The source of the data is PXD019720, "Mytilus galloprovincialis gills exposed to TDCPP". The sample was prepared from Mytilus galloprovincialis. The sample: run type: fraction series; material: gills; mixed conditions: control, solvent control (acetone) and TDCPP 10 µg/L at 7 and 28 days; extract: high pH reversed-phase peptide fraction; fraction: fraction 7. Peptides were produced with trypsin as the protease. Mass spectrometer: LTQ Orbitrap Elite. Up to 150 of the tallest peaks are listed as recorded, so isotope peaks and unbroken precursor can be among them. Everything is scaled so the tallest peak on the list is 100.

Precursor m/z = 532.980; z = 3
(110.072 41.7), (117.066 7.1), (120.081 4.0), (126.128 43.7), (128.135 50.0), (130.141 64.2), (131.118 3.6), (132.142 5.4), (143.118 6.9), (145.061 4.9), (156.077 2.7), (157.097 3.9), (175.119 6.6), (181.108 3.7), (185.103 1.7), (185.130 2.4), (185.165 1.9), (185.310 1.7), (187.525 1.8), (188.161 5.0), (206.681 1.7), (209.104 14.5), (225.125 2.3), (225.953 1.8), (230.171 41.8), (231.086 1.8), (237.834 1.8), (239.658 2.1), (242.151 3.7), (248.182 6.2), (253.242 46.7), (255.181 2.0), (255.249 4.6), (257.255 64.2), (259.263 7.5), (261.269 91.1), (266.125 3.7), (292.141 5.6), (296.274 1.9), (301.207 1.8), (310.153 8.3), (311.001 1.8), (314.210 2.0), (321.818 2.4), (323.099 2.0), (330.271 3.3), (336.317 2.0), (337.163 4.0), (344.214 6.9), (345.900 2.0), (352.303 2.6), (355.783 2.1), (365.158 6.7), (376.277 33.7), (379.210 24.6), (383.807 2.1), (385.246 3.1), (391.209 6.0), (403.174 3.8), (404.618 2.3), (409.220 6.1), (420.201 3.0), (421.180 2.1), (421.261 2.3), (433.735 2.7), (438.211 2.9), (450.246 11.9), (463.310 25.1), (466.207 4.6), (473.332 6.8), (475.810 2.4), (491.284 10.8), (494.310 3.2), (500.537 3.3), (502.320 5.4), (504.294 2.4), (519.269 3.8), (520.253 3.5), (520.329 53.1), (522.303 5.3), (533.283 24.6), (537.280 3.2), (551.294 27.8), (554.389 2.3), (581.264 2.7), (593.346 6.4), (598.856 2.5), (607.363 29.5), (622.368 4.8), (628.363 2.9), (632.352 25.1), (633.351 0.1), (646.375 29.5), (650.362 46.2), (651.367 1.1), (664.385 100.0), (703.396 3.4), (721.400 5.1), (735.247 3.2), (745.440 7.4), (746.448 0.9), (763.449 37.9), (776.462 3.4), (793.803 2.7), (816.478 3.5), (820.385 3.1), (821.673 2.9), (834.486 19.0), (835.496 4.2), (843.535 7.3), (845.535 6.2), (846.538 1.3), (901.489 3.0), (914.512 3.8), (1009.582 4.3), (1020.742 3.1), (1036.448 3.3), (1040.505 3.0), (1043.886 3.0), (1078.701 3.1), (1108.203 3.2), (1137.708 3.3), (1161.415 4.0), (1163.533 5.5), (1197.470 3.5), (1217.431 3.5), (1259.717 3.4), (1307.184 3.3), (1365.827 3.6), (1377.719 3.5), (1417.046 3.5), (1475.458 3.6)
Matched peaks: 376.277 -> y1 +K[TMT6plex] | 463.310 -> y2 +S | 520.329 -> y3 +G | 607.363 -> y4 +S | 664.385 -> y5 +G | 242.151 -> b2 +IQ | 379.210 -> b3 +H | 450.246 -> b4 +A | 551.294 -> b5 +T | 650.362 -> b6 +V | 763.449 -> b7 +L | 834.486 -> b8 +A | 502.320 -> y3-18 | 646.375 -> y5-18 | 225.125 -> b2-17 | 632.352 -> b6-18 | 745.440 -> b7-18 | 816.478 -> b8-18 | 622.368 -> a6 | 117.066 -> int. GS-28 | 145.061 -> int. GS | 157.097 -> int. VG | 181.108 -> int. HA-28 | 185.130 -> int. LA | 209.104 -> int. HA | 266.125 -> int. QH | 292.141 -> int. HAT-18 | 310.153 -> int. HAT | 314.210 -> int. TVL | 337.163 -> int. QHA | 385.246 -> int. ATVL | 409.220 -> int. HATV | 438.211 -> int. QHAT | 110.072 -> Imm-H | 230.171 -> intact tag | 126.128 -> tag reporter | 128.135 -> tag reporter | 130.141 -> tag reporter | 633.351 -> b6-18 isotope | 651.367 -> b6 isotope | 746.448 -> b7-18 isotope | 835.496 -> b8 isotope
Best match: IQHATVLAVGSGSK[TMT6plex], 0.99
PTMs: a TMT 6/10/11-plex tag on K14
Formula: C67[13C]4H122N19[15N]O21
Monoisotopic mass: 1595.9198 Da
Matched intensity: 60%
Bonds covered: 12 of 13
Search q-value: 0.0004
Protein's organism: Mytilus galloprovincialis
Measured neutral mass: 1595.918 Da
Residues whose order the peaks leave open: I1-Q2